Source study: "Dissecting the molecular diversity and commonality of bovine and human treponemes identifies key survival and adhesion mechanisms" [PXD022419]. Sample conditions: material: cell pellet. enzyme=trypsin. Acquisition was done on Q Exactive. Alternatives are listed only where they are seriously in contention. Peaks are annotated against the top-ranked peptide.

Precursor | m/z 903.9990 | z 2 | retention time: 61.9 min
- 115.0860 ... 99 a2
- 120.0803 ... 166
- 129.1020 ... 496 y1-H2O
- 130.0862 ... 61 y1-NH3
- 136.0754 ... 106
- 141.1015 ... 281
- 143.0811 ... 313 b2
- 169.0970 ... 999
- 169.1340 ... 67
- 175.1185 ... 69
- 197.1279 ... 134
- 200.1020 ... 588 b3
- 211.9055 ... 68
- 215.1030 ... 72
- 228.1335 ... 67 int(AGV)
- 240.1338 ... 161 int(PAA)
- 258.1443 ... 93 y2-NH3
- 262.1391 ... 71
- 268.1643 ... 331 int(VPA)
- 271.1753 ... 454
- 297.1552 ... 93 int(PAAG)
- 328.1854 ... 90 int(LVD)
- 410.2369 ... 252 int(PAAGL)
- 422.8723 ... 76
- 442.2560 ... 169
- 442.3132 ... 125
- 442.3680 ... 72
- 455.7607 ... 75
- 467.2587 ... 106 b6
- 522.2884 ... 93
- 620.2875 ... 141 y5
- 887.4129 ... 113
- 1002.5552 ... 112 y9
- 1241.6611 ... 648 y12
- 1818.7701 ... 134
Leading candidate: AAGVPAVPAAGLLVDTEQK (prob. 90%)
Mass error: -2.9 ppm; Matched intensity: 52%; Cleavages seen: 6 of 18